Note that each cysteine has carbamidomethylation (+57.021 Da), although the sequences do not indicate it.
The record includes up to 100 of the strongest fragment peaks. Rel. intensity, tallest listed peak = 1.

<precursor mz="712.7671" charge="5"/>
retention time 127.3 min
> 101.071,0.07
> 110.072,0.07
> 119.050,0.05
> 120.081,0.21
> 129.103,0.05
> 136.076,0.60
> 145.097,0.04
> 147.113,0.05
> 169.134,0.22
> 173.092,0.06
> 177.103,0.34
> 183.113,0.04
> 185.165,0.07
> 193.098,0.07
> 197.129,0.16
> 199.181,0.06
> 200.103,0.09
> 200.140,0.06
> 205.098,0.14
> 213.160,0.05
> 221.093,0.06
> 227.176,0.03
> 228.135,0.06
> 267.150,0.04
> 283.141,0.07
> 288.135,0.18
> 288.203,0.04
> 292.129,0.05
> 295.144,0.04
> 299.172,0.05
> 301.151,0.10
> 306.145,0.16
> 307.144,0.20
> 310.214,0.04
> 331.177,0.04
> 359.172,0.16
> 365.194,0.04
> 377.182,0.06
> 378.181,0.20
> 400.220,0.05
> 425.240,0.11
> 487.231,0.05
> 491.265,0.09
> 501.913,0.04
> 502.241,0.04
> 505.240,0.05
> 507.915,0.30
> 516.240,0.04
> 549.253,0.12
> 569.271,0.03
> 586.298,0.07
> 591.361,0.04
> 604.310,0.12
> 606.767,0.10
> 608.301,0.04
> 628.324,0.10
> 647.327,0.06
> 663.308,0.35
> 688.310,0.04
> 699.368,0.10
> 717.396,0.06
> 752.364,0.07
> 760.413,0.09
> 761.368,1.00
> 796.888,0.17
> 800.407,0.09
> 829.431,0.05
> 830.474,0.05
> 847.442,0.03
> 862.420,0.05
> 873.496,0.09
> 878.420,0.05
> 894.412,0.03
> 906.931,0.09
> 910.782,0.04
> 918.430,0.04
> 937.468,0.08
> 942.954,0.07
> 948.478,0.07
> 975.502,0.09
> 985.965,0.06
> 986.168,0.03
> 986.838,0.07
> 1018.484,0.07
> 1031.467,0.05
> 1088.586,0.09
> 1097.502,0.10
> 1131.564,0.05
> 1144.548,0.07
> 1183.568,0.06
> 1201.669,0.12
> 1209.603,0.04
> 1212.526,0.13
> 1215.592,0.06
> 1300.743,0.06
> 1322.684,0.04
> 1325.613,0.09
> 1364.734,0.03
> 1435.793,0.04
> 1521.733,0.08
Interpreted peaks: y1 +K at 147.113; y2 +C at 307.144; y3 +A at 378.181; y4 +I at 491.265; y5 +H at 628.324; y6 +A at 699.368; y7 +T at 800.407; y8 +H at 937.468; y9 +C at 1097.502; y9++ at 549.253; y10 +D at 1212.526; y10++ at 606.767; y11 +L at 1325.613; y11++ at 663.308; y13 +PV at 1521.733; y13++ at 761.368; y13+++ at 507.915; y14++ +A at 796.888; y15++ +Y at 878.420; y16++ +G at 906.931; y18++ +SA at 985.965; y22++ at 1183.568; y25+++ +LNH at 910.782; y26+++ +I at 948.478; y27+++ +I at 986.168; b2 +GF at 205.098; b3 +T at 306.145; b4 +A at 377.182; b5 +Q at 505.240; b6 +V at 604.310; b7 +I at 717.396; b8 +I at 830.474; y1-H2O at 129.103; y13-H2O++ at 752.364; b3-H2O at 288.135; b4-H2O at 359.172; b5-H2O at 487.231; b6-H2O at 586.298; a2 at 177.103; internal TA-CO at 145.097; internal PV-CO at 169.134; internal TA at 173.092; internal VI-CO at 185.165; internal GY-CO at 193.098; internal PV at 197.129; internal II-CO at 199.181; internal AQ at 200.103; internal QV-CO at 200.140; internal VI at 213.160; internal GY at 221.093; internal II at 227.176; internal QV at 228.135; internal PGQ at 283.141; internal AGY at 292.129; internal AQV at 299.172; internal TAQ at 301.151; internal PVL at 310.214; internal LNH at 365.194; internal TAQV at 400.220; internal PVLD at 425.240; immonium Q at 101.071; immonium H at 110.072; immonium F at 120.081; immonium Y at 136.076
Best match: GFTAQVIILNHPGQISAGYAPVLDCHTAHIACK (high, 99%)
Precursor mass error: +3.6 ppm | Taxon: Homo sapiens | Precursor neutral mass: 3558.799 Da

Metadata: Taxon: Homo sapiens. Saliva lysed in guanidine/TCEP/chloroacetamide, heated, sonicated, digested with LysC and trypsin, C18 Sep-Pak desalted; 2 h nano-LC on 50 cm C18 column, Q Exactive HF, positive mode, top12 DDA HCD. Experimental condition: material: stimulated saliva; extract: LysC and trypsin digest; method: nano-LC C18 reversed phase, Q Exactive HF, top12 DDA HCD. Fragmentation used: HCD.